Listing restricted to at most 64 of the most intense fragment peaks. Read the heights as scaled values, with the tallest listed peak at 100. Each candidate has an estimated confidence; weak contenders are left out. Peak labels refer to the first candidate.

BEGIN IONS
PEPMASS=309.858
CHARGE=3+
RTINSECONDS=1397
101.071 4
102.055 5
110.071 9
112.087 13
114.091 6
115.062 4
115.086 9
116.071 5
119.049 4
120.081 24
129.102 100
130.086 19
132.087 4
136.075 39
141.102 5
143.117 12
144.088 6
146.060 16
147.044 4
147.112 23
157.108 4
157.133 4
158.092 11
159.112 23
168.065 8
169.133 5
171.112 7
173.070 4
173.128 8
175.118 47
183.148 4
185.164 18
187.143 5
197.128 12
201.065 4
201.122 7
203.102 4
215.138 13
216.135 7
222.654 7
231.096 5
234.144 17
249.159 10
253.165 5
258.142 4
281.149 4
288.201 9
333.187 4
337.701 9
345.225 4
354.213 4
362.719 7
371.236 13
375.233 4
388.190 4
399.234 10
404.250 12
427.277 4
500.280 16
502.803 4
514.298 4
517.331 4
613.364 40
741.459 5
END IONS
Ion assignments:
102.06 → imm E
112.09 → imm R-NH3
159.11 → a2
197.13 → y2-H2O
215.14 → y2
354.21 → y3-NH3
362.72 → y6-NH3²⁺
371.24 → y3
500.28 → y4
613.36 → y5
741.46 → y6
Candidates:
* SVKLERPV [high, 99%]
Modified residues: none
Formula: C41H74N12O12
Protein: Protein S100-A14 (S100A14, Q9HCY8)
Position in protein: 94-101
Peptide ends: one end was not made by the enzyme
Order not shown by the fragments: S1-V2, P7-V8

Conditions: Species listed for the study: Mycobacterium tuberculosis and Homo sapiens. Recorded for this sample: extract: FASP tryptic digest. The protein sample was treated with trypsin for digestion. The spectra come from Q Exactive, and fragmentation was by HCD.